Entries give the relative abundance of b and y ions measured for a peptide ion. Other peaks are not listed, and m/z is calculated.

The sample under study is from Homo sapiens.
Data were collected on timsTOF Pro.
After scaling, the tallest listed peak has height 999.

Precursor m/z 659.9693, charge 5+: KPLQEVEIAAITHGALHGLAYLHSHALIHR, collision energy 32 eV
298.6738 ... 330 (b5^2)
348.2080 ... 89 (b6^2)
373.7246 ... 223 (y6^2)
412.7292 ... 624 (b7^2)
417.2407 ... 758 (y7^2)
425.2619 ... 205 (y3)
467.2976 ... 437 (b4)
469.2713 ... 330 (b8^2)
485.7701 ... 616 (y8^2)
504.7899 ... 464 (b9^2)
538.3460 ... 562 (y4)
542.3121 ... 277 (y9^2)
596.3402 ... 580 (b5)
609.3831 ... 553 (y5)
623.8438 ... 562 (y10^2)
647.3743 ... 508 (b12^2)
659.3624 ... 999 (y11^2)
695.4086 ... 268 (b6)
715.9037 ... 232 (y12^2)
744.4145 ... 384 (b14^2)
744.4152 ... 455 (y13^2)
746.4420 ... 259 (y6)
779.9330 ... 330 (b15^2)
812.9446 ... 339 (y14^2)
824.4512 ... 749 (b7)
833.4741 ... 437 (y7)
836.4750 ... 107 (b16^2)
869.4866 ... 624 (y15^2)
905.0052 ... 500 (y16^2)
933.5153 ... 223 (b18^2)
933.5159 ... 562 (y17^2)
937.5353 ... 89 (b8)
970.5330 ... 268 (y8)
1002.0453 ... 232 (y18^2)
1008.5724 ... 89 (b9)
1025.5758 ... 223 (b20^2)
1052.5692 ... 357 (y19^2)
1079.6095 ... 553 (b10)
1107.1075 ... 196 (b21^2)
1246.6803 ... 241 (y10)
1293.7413 ... 89 (b12)

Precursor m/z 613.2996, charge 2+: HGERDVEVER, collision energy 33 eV
304.1616 ... 851 (y2)
403.2299 ... 976 (y3)
480.2314 ... 704 (b4)
532.2725 ... 681 (y4)
595.2583 ... 976 (b5)
631.3409 ... 999 (y5)
694.3267 ... 704 (b6)
746.3679 ... 590 (y6)
823.3693 ... 375 (b7)
922.4377 ... 340 (b8)
1051.4803 ... 624 (b9)
1088.5331 ... 272 (y9)

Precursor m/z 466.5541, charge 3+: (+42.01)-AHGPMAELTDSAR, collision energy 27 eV
368.6578 ... 464 (b7^2)
396.1983 ... 999 (y7^2)
425.1998 ... 175 (b8^2)
431.7169 ... 543 (y8^2)
448.2150 ... 894 (y4)
475.7237 ... 833 (b9^2)
497.2371 ... 237 (y9^2)
536.2286 ... 981 (b5)
545.7635 ... 517 (y10^2)
549.2627 ... 579 (y5)
574.2742 ... 622 (y11^2)
607.2657 ... 377 (b6)
612.2717 ... 639 (b12^2)
642.8037 ... 202 (y12^2)

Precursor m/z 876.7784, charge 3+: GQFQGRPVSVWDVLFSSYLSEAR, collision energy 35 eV
246.1561 ... 511 (y2)
333.1557 ... 186 (b3)
375.1987 ... 102 (y3)
413.2087 ... 209 (y7^2)
456.7247 ... 266 (y8^2)
461.2143 ... 209 (b4)
462.2307 ... 502 (y4)
479.2487 ... 302 (b9^2)
528.7829 ... 449 (b10^2)
530.2589 ... 253 (y9^2)
575.3148 ... 338 (y5)
586.8010 ... 329 (y10^2)
621.8226 ... 364 (b11^2)
636.3351 ... 115 (y11^2)
674.3369 ... 422 (b6)
679.3360 ... 440 (b12^2)
728.8702 ... 817 (b13^2)
738.3781 ... 329 (y6)
785.4122 ... 404 (b14^2)
786.8883 ... 138 (y13^2)
825.4101 ... 644 (y7)
858.9465 ... 329 (b15^2)
870.4581 ... 240 (b8)
902.4625 ... 213 (b16^2)
912.4421 ... 999 (y8)
945.9785 ... 200 (b17^2)
957.4901 ... 138 (b9)
977.9991 ... 120 (y17^2)
1027.5101 ... 191 (b18^2)
1056.5585 ... 222 (b10)
1059.5105 ... 320 (y9)
1084.0522 ... 146 (b19^2)
1084.5604 ... 155 (y19^2)
1127.5682 ... 333 (b20^2)
1148.5897 ... 262 (y20^2)
1172.5946 ... 218 (y10)
1192.0895 ... 138 (b21^2)
1271.6631 ... 218 (y11)
1357.6648 ... 107 (b12)
1456.7332 ... 53 (b13)